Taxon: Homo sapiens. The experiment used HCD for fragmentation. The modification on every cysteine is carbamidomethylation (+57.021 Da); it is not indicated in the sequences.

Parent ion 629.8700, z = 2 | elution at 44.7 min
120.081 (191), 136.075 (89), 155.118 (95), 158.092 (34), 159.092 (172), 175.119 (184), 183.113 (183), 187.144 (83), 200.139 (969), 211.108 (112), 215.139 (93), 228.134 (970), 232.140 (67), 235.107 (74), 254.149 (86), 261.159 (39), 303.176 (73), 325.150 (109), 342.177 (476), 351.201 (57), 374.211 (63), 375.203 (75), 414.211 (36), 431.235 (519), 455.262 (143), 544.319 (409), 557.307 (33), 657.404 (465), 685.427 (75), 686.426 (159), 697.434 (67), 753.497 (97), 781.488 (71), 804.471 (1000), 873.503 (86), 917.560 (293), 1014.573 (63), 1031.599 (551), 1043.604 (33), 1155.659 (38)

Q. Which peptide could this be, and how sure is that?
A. NLNIFLLGAAGR 99%

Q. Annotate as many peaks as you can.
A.
imm(F) 120.081
y1-NH3 158.092
y1 175.119
a2 200.139
b2-NH3 211.108
b2 228.134
y2 232.140
int IF 261.159
y3 303.176
b3-NH3 325.150
b3 342.177
y4 374.211
int NIF 375.203
y5-NH3 414.211
y5 431.235
b4 455.262
y6 544.319
y7 657.404
y8 804.471
y9 917.560
y10-NH3 1014.573
y10 1031.599